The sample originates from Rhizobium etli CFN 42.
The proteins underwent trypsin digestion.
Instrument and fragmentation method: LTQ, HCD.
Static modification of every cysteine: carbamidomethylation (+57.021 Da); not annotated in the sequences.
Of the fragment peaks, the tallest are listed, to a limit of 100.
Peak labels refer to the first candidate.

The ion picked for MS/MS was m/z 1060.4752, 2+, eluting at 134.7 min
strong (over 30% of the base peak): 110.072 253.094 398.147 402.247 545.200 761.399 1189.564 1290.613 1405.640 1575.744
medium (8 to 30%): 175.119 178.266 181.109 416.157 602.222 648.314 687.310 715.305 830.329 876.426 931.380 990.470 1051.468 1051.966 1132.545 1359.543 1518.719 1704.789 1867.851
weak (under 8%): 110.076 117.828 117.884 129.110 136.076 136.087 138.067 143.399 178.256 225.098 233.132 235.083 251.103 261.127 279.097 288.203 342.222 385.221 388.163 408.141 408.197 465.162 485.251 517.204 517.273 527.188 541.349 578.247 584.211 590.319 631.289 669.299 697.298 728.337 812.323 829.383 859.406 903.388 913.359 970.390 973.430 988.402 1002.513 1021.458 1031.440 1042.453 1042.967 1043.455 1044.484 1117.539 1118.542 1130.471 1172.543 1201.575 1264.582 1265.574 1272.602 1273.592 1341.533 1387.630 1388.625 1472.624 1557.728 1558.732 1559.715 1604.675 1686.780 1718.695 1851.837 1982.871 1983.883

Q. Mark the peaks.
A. 175.119 [y1] | 288.203 [y2] | 402.247 [y3] | 517.273 [y4] | 648.314 [y5] | 761.399 [y6] | 876.426 [y7] | 990.470 [y8] | 1132.545 [y10] | 1189.564 [y11] | 1290.613 [y12] | 1405.640 [y13] | 1518.719 [y14] | 1575.744 [y15] | 1704.789 [y16] | 1867.851 [y17] | 1982.871 [y18] | 253.094 [b2] | 416.157 [b3] | 545.200 [b4] | 602.222 [b5] | 715.305 [b6] | 830.329 [b7] | 931.380 [b8] | 988.402 [b9] | 1130.471 [b11] | 1359.543 [b13] | 1472.624 [b14] | 1718.695 [b16] | 385.221 [y3-NH3] | 631.289 [y5-NH3] | 859.406 [y7-NH3] | 1044.484 [y9-NH3] | 1172.543 [y11-NH3] | 1272.602 [y12-H2O] | 1273.592 [y12-NH3] | 1387.630 [y13-H2O] | 1388.625 [y13-NH3] | 1557.728 [y15-H2O] | 1558.732 [y15-NH3] | 1686.780 [y16-H2O] | 235.083 [b2-H2O] | 398.147 [b3-H2O] | 527.188 [b4-H2O] | 584.211 [b5-H2O] | 697.298 [b6-H2O] | 812.323 [b7-H2O] | 970.390 [b9-H2O] | 1341.533 [b13-H2O] | 225.098 [a2] | 388.163 [a3] | 517.204 [a4] | 687.310 [a6] | 903.388 [a8] | 1051.468 [precursor-H2O++] | 1051.966 [precursor-NH3++] | 251.103 [DY-CO internal] | 279.097 [DY internal] | 408.141 [DYE internal] | 465.162 [DYEG internal] | 110.072 [imm(H)] | 136.076 [imm(Y)] | 1983.883 [y18 13C]

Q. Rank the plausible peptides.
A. HDYEGLDTGAANDLMDNLR
Estimated probability: 99%
Not ruled out: none in contention